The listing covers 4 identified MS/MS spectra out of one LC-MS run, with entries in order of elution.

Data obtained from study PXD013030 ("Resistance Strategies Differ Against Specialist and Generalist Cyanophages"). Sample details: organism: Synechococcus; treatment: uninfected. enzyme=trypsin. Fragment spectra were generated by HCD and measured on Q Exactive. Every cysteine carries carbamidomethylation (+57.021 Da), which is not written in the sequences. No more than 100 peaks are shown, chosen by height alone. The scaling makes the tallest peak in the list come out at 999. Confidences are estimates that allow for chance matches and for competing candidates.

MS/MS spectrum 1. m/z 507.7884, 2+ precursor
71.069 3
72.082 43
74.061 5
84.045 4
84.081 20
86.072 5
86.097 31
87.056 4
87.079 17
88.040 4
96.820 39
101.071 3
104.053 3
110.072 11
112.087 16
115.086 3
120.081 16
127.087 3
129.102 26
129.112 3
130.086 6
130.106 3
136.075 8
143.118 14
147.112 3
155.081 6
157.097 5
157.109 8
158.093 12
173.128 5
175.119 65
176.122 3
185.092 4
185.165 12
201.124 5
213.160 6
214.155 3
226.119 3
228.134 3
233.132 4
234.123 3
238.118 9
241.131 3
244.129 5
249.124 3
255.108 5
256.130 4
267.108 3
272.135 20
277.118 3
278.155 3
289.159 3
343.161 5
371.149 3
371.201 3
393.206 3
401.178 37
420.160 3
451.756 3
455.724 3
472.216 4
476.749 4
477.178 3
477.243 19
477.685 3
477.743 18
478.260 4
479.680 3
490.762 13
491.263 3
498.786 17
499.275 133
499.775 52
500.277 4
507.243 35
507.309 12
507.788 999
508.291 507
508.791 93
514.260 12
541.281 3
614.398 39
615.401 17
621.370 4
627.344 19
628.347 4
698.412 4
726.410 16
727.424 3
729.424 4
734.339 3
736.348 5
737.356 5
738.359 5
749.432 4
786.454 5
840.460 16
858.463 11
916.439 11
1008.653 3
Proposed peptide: REDILVNR - very strong
Modified residues: none; Order not fixed by the main ion series: none
Annotation:
175.119 y1
289.159 y2
614.398 y5
729.424 y6
858.463 y7
401.178 b3
514.260 b4
627.344 b5
726.410 b6
840.460 b7
157.109 y1-H2O
158.093 y1-NH3
272.135 y2-NH3
371.201 y3-NH3
249.124 b4-NH3++
129.112 a1
498.786 p-H2O++
499.275 p-NH3++
507.788 p++
185.165 int(LV-CO)
213.160 int(LV)
72.082 imm V
84.045 imm E-H2O
86.097 imm L/I
87.056 imm N
88.040 imm D
112.087 imm R-NH3
176.122 y1 isotope
499.775 p-NH3++ isotope
500.277 p-NH3++ 2nd isotope
508.291 p++ isotope
508.791 p++ 2nd isotope
615.401 y5 isotope
628.347 b5 isotope

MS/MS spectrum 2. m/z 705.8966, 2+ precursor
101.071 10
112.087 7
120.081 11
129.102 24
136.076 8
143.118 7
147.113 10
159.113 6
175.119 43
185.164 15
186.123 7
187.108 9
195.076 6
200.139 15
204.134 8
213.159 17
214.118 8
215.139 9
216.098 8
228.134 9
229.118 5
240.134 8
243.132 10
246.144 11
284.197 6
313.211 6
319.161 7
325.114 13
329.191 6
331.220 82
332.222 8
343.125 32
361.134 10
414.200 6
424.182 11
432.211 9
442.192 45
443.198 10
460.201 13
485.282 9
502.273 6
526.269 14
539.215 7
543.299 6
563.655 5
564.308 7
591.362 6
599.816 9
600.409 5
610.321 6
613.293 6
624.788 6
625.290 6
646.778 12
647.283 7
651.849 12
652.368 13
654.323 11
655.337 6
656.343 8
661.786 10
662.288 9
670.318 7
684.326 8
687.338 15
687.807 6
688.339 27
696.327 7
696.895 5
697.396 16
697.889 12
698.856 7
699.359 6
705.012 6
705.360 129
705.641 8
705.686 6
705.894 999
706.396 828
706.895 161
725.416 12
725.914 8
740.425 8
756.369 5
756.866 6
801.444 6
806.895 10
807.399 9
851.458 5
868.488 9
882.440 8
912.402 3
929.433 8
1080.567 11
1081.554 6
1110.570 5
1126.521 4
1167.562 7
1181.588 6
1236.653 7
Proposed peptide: VLASAANLQPDRR - very strong
Modified residues: none; Order not fixed by the main ion series: V1-L2, S4-L8, P10-D11
Annotation:
175.119 y1
331.220 y2
543.299 y4
599.816 y11++
213.159 b2
284.197 b3
740.425 b8
868.488 b9
1080.567 b11
313.211 y2-H2O
526.269 y4-NH3
654.323 y5-NH3
1110.570 y10-NH3
1181.588 y11-NH3
610.321 b7-NH3
851.458 b9-NH3
185.164 a2
696.895 p-H2O++
705.894 p++
101.071 imm Q
112.087 imm R-NH3
332.222 y2 isotope
706.396 p++ isotope
706.895 p++ 2nd isotope

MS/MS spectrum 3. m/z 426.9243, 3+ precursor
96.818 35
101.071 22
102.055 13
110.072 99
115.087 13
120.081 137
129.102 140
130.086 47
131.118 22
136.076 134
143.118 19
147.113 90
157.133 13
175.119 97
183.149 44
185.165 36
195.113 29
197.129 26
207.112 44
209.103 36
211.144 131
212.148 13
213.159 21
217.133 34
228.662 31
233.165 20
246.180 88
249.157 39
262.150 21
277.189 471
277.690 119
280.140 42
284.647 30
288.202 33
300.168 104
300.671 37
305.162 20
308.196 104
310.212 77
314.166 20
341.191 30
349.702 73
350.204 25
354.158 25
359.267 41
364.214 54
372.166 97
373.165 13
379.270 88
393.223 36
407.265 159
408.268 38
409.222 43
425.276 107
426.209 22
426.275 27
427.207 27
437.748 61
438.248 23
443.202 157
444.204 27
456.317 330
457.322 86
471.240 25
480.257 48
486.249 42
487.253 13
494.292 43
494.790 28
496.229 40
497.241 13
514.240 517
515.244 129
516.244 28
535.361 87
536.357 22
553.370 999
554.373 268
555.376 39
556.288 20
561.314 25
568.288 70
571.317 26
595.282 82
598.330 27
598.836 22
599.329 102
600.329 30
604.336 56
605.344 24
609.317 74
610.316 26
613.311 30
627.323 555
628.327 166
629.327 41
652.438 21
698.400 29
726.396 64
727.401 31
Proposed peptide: SFHAALVPPLVK - very strong
Modified residues: none; Order not fixed by the main ion series: S1-H3
Annotation:
147.113 y1
246.180 y2
359.267 y3
456.317 y4
228.662 y4++
553.370 y5
277.189 y5++
652.438 y6
372.166 b3
443.202 b4
514.240 b5
627.323 b6
314.166 b6++
726.396 b7
129.102 y1-H2O
130.086 y1-NH3
354.158 b3-H2O
496.229 b5-H2O
609.317 b6-H2O
305.162 b6-H2O++
207.112 a2
599.329 a6
698.400 a7
183.149 int(PL-CO)
185.165 int(LV-CO)
195.113 int(PP)
197.129 int(VP)
209.103 int(HA)
211.144 int(PL)
213.159 int(LV)
280.140 int(HAA)
308.196 int(PPL)
310.212 int(LVP)
393.223 int(HAAL)
407.265 int(LVPP)
427.207 int(FHAA)
110.072 imm H
120.081 imm F
212.148 int(PL) isotope
277.690 y5++ isotope
408.268 int(LVPP) isotope
444.204 b4 isotope
457.322 y4 isotope
515.244 b5 isotope
516.244 b5 2nd isotope
554.373 y5 isotope
555.376 y5 2nd isotope
600.329 a6 isotope
610.316 b6-H2O isotope
628.327 b6 isotope
629.327 b6 2nd isotope
727.401 b7 isotope

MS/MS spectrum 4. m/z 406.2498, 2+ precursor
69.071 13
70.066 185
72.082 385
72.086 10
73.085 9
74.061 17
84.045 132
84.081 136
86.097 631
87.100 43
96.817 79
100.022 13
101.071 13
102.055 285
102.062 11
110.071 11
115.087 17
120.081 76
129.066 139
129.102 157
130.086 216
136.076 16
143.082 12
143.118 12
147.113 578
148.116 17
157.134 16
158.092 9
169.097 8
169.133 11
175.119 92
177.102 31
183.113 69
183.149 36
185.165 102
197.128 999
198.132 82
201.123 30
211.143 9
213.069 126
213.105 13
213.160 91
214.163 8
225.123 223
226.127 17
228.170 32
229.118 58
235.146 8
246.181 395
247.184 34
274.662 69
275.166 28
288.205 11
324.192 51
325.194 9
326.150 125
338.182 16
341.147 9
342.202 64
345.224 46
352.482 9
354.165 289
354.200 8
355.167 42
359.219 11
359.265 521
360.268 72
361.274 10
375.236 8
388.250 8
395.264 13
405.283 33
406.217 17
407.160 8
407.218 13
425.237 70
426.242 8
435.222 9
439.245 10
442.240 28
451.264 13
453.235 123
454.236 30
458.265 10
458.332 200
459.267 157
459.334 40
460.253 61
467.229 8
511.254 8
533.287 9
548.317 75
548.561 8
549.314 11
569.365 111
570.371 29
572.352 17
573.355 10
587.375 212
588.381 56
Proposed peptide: (-17.03)-QIEVLVK - very strong
Modified residues: cyclisation to pyroglutamate on the N-terminus; Order not fixed by the main ion series: Q1-I2
Annotation:
147.113 y1
246.181 y2
359.265 y3
458.332 y4
587.375 y5
225.123 b2
354.165 b3
453.235 b4
129.102 y1-H2O
130.086 y1-NH3
228.170 y2-H2O
569.365 y5-H2O
435.222 b4-H2O
84.045 a1
197.128 a2
425.237 a4
185.165 int(VL-CO)
201.123 int(EV-CO)
213.160 int(VL)
229.118 int(EV)
324.192 int(IEV-H2O)
342.202 int(IEV)
72.082 imm V
84.081 imm K-NH3
86.097 imm L/I
101.071 imm Q
102.055 imm E
73.085 imm V isotope
87.100 imm L/I isotope
148.116 y1 isotope
198.132 a2 isotope
214.163 int(VL) isotope
226.127 b2 isotope
247.184 y2 isotope
325.194 int(IEV-H2O) isotope
355.167 b3 isotope
360.268 y3 isotope
361.274 y3 2nd isotope
426.242 a4 isotope
454.236 b4 isotope
459.334 y4 isotope
570.371 y5-H2O isotope
588.381 y5 isotope